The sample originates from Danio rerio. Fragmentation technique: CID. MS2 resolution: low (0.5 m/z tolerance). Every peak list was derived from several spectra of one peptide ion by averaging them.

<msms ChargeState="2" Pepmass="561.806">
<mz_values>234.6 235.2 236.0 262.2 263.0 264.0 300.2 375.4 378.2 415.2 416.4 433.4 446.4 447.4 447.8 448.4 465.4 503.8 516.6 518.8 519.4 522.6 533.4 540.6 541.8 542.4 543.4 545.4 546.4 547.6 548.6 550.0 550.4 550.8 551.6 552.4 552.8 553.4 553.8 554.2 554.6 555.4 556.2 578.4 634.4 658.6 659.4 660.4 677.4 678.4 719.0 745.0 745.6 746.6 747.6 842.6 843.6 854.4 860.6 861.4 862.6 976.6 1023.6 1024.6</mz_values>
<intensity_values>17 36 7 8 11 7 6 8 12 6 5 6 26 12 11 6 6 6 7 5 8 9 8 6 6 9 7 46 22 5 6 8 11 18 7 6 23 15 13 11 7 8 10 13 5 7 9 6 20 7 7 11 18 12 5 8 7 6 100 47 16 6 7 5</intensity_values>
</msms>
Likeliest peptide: VYDSLVALDK
Posterior probability: 99%
Theoretical neutral mass: 1121.5968 Da | Intensity explained: 56% | Bond coverage: 9 of 9
Interpreted peaks:
235.2	a(2)
262.2	y(2)
263.0	b(2)
375.4	y(3)
378.2	b(3)
446.4	y(4)
465.4	b(4)
545.4	y(5)
546.4	y(5)+i
552.8	precursor-18(2+)
578.4	b(5)
658.6	y(6)
659.4	b(6)-18
677.4	b(6)
678.4	b(6)+i
745.6	y(7)
842.6	y(8)-18
860.6	y(8)
861.4	y(8)+i
976.6	b(9)
1023.6	y(9)
1024.6	y(9)+i